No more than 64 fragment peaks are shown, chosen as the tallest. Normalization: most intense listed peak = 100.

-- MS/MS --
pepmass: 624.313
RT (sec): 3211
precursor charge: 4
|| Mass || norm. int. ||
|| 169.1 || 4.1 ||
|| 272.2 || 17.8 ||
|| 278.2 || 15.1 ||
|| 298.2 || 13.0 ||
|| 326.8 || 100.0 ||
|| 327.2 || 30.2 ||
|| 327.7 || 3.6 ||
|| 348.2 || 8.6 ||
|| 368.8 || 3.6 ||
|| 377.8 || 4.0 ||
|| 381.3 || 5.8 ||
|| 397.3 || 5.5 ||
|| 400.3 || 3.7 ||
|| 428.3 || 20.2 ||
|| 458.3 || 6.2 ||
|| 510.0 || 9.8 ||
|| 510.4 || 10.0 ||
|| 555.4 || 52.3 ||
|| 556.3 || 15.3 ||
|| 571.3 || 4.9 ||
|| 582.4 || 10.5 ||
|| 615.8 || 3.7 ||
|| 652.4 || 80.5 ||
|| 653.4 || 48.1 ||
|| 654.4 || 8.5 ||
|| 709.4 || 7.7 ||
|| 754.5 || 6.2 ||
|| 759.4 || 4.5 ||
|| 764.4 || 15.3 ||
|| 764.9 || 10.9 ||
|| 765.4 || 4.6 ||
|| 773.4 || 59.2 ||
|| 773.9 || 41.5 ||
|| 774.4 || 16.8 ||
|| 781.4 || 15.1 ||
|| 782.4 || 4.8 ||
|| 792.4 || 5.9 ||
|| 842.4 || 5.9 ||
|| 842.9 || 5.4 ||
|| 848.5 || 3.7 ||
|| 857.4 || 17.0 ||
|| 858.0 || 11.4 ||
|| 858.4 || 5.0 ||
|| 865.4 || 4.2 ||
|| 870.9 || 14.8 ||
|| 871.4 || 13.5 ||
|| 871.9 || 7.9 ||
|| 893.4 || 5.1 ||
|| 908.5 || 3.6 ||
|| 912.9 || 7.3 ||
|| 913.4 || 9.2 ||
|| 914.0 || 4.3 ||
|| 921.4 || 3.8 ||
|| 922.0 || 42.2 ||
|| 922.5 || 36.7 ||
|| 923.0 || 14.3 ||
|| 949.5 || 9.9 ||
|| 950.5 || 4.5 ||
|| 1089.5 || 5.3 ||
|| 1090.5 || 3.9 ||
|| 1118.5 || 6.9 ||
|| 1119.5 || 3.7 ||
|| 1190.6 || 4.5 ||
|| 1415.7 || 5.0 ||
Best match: KAEVPGATGGDSPHLQPAEPPGEPR (prob. 0.99)
Modifications: none
Molecular formula: C107H168N32O37
Theoretical neutral mass: 2493.2248 Da
Intensity explained: 60%
Taxon: Homo sapiens
Neutral mass: 2493.223 Da
Assigned peaks: {"y2": 272.2, "y4": 458.3, "y5": 555.4, "y5^2": 278.2, "y6": 652.4, "y6^2": 326.8, "y7": 781.4, "y9": 949.5, "y11": 1190.6, "y16^2": 842.4, "y17^2": 870.9, "y18^2": 921.4, "b4": 428.3, "b6": 582.4, "b7^2": 327.2, "b8": 754.5, "b8^2": 377.8, "b15^2": 709.4, "b16^2": 773.4, "b18^2": 857.4, "b19^2": 922.5, "b18-18^2": 848.5, "a4": 400.3, "y7-17 or b16-18^2": 764.4, "y5 13C": 556.3, "y7 13C": 782.4, "y9 13C": 950.5}

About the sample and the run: Material from Homo sapiens was analysed. The proteins underwent trypsin digestion. Run on Orbitrap Fusion Lumos, fragmented with HCD. The fragment scans are low resolution (about ±0.5 m/z).